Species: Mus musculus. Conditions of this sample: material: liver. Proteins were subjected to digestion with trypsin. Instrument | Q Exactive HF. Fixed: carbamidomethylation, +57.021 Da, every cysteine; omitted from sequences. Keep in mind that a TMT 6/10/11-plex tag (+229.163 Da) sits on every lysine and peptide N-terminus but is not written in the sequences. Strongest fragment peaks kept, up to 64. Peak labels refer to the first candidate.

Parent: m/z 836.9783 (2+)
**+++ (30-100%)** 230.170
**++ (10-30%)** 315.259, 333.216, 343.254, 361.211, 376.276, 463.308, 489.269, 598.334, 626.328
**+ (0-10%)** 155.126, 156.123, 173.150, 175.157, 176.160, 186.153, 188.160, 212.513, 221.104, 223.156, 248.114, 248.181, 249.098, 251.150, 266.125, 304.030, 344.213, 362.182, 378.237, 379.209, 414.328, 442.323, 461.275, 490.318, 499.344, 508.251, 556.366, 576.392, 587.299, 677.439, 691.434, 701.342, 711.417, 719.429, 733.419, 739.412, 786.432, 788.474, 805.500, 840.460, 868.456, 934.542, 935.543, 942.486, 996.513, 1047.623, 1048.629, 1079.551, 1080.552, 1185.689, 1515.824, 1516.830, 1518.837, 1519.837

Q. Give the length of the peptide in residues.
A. 10 amino acid residues.

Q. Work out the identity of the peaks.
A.
| m/z | ion |
|---|---|
| 376.276 | y1 +K |
| 463.308 | y2 +S |
| 576.392 | y3 +L |
| 677.439 | y4 +T |
| 805.500 | y5 +Q |
| 934.542 | y6 +E |
| 1047.623 | y7 +L |
| 361.211 | b1 +M |
| 489.269 | b2 +Q |
| 626.328 | b3 +H |
| 739.412 | b4 +L |
| 868.456 | b5 +E |
| 996.513 | b6 +Q |
| 788.474 | y5-NH3 |
| 1079.551 | b7-H2O |
| 333.216 | a1 |
| 461.275 | a2 |
| 598.334 | a3 |
| 711.417 | a4 |
| 840.460 | a5 |
| 379.209 | int(QHL) |
| 508.251 | int(QHLE) |
| 230.170 | whole tag |
| 935.543 | y6 isotope |
| 1048.629 | y7 isotope |
| 1080.552 | b7-H2O isotope |

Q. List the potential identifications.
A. MQHLEQTLSK (firm, 99%)
Likely interfering peptide: NQDNLQGWNK [z=2] - y2 490.318, b3 587.299, b4 701.342, y4 733.419, b6 942.486